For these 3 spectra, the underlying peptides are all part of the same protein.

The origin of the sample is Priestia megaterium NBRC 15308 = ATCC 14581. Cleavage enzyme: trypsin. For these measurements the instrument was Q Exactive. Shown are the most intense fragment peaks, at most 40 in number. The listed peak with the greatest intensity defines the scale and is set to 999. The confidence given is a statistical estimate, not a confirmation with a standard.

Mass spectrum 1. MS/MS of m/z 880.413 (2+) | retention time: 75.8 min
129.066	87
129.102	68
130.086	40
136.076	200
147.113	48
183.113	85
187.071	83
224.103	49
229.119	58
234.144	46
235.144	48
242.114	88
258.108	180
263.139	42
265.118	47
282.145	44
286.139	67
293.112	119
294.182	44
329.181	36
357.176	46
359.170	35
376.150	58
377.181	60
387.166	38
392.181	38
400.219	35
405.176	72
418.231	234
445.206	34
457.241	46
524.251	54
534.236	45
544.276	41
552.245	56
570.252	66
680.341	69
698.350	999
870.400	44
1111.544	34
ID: AGEVYEIQGDPGSYFK
ID confidence: very high, 99%
Assigned peaks:
129.066	87	b2
129.102	68	y1-H2O
130.086	40	y1-NH3
136.076	200	immonium Y
147.113	48	y1
183.113	85	unassigned
187.071	83	int GE
224.103	49	int PGS-H2O
229.119	58	int EV
234.144	46	unassigned
235.144	48	int VY-CO
242.114	88	int PGS
258.108	180	b3
263.139	42	int VY
265.118	47	int YE-CO
282.145	44	unassigned
286.139	67	int GEV
293.112	119	int YE
294.182	44	y2
329.181	36	a4
357.176	46	b4
359.170	35	unassigned
376.150	58	unassigned
377.181	60	unassigned
387.166	38	unassigned
392.181	38	int EVY
400.219	35	unassigned
405.176	72	int PGSY
418.231	234	unassigned
445.206	34	unassigned
457.241	46	y3
524.251	54	unassigned
534.236	45	unassigned
544.276	41	y4
552.245	56	int PGSYF
570.252	66	unassigned
680.341	69	y6-H2O
698.350	999	y6
870.400	44	y8
1111.544	34	y10

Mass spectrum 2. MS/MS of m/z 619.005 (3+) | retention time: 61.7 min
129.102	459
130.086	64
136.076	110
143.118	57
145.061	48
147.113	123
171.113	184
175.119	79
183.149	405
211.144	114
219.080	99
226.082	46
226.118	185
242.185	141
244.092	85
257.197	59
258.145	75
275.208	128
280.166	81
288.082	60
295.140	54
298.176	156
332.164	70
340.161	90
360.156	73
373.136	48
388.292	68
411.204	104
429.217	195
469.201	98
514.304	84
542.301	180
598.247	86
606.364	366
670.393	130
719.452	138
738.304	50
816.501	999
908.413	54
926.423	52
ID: LGSPQNEEALPISMLKK
ID confidence: very high, 99%
Assigned peaks:
129.102	459	y1-H2O
130.086	64	y1-NH3
136.076	110	unassigned
143.118	57	a2
145.061	48	int GS
147.113	123	y1
171.113	184	b2
175.119	79	unassigned
183.149	405	int LP-CO
211.144	114	int LP
219.080	99	int SM
226.082	46	int NE-H2O
226.118	185	int PQ
242.185	141	int LK
244.092	85	int NE
257.197	59	y2-H2O
258.145	75	b3
275.208	128	y2
280.166	81	int PIS-H2O
288.082	60	unassigned
295.140	54	unassigned
298.176	156	int PIS
332.164	70	int ISM
340.161	90	int PQN
360.156	73	unassigned
373.136	48	int NEE
388.292	68	y3
411.204	104	unassigned
429.217	195	int PISM
469.201	98	int PQNE
514.304	84	unassigned
542.301	180	int PISML
598.247	86	int PQNEE
606.364	366	y5
670.393	130	int PISMLK
719.452	138	y6
738.304	50	unassigned
816.501	999	y7
908.413	54	b9-H2O
926.423	52	b9

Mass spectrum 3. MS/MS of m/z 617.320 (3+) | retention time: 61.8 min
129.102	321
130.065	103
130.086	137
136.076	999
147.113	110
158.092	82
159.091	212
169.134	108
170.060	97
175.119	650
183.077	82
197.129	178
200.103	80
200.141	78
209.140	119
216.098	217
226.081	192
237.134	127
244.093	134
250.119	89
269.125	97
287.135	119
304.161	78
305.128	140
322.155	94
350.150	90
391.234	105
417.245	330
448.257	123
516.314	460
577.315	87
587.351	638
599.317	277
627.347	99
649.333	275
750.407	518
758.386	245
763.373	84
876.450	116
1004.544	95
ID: KAEQLGMVNEYAVLER
ID confidence: very high, 99%
Assigned peaks:
129.102	321	unassigned
130.065	103	unassigned
130.086	137	unassigned
136.076	999	immonium Y
147.113	110	unassigned
158.092	82	y1-NH3
159.091	212	unassigned
169.134	108	unassigned
170.060	97	unassigned
175.119	650	y1
183.077	82	unassigned
197.129	178	unassigned
200.103	80	unassigned
200.141	78	b2
209.140	119	unassigned
216.098	217	int NE-CO
226.081	192	int NE-H2O
237.134	127	unassigned
244.093	134	int NE
250.119	89	unassigned
269.125	97	unassigned
287.135	119	y2-NH3
304.161	78	y2
305.128	140	unassigned
322.155	94	unassigned
350.150	90	unassigned
391.234	105	unassigned
417.245	330	y3
448.257	123	unassigned
516.314	460	y4
577.315	87	unassigned
587.351	638	y5
599.317	277	unassigned
627.347	99	b6
649.333	275	unassigned
750.407	518	y6
758.386	245	b7
763.373	84	unassigned
876.450	116	unassigned
1004.544	95	unassigned

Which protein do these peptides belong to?
DUF1811 family protein (BG04_2689, A0A0B6AYA9).

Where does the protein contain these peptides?
KAEQLGMVNEYAVLER (27-42), AGEVYEIQGDPGSYFK (59-74), LGSPQNEEALPISMLKK (88-104).

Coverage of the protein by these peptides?
A total of 49 of 104 residues (47%).